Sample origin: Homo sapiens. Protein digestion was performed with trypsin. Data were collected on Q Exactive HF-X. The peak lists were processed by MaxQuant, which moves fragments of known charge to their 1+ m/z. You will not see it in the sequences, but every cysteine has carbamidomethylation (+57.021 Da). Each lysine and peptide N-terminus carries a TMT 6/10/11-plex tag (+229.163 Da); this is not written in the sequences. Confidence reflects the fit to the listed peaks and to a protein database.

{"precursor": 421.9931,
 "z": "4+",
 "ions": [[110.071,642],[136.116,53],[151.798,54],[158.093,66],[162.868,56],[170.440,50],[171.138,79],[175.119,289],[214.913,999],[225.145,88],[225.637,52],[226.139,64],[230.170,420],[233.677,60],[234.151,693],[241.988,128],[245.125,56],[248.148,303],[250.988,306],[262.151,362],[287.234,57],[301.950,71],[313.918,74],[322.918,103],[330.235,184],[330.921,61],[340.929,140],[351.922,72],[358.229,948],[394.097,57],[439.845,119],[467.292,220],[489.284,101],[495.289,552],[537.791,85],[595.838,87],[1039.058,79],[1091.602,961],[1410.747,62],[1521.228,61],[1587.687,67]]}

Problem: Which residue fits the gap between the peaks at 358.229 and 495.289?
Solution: The gap is 137.060, which matches histidine (H), residue mass 137.059.

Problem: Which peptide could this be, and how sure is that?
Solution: QHVNTKQESR
Posterior probability: 99%

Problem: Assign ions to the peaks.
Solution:
1091.602 → y7
358.229 → b1
110.071 → H immonium
495.289 → b2
230.170 → intact tag
262.151 → y2
248.148 → b2(2+)
175.119 → y1
467.292 → a2
330.235 → a1
489.284 → y6(2+)
595.838 → y8(2+)
537.791 → y7-17(2+)
158.093 → y1-17
245.125 → y2-17